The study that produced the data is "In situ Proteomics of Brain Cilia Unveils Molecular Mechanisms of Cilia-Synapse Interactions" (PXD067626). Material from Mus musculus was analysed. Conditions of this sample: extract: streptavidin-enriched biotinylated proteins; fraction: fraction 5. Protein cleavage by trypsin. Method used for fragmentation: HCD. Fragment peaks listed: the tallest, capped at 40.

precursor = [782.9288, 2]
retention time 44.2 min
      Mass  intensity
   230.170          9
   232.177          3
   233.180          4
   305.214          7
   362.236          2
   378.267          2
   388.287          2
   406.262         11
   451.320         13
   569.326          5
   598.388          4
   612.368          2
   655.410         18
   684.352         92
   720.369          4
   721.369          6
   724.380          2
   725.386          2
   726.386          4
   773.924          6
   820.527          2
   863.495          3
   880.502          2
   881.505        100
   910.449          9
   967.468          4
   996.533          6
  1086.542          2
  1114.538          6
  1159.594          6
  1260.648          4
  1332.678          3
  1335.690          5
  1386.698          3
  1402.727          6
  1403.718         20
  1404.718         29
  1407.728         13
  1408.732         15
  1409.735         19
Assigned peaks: {"intact tag": 305.214, "a(1)": 378.267, "b(1)": 406.262, "y(1)": 451.320, "b(2)": 569.326, "y(2)": 598.388, "y(3)": 655.410, "b(3)": 684.352, "precursor-18^2": 773.924, "y(5)-18": 863.495, "y(5)": 881.505, "b(5)": 910.449, "b(6)": 967.468, "y(6)": 996.533, "a(7)": 1086.542, "b(7)": 1114.538, "y(7)": 1159.594}
Candidate peptides:
1. (tmtpro)-TYDPEGFK(tmtpro) (99%)
Modifications: a TMTpro tag on the N-terminus and a TMTpro tag on K8; Chemical formula: C60[13C]14H111N11[15N]4O21; Calculated monoisotopic mass: 1563.8430 Da; Explained intensity: 65%; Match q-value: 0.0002; From protein: Diphosphoinositol polyphosphate phosphohydrolase 3-alpha (Nudt10, P0C027); Protein positions: 10-17; Protein's organism: Mus musculus; Neutral mass: 1563.843 Da; Residues the ladder does not order: P4-E5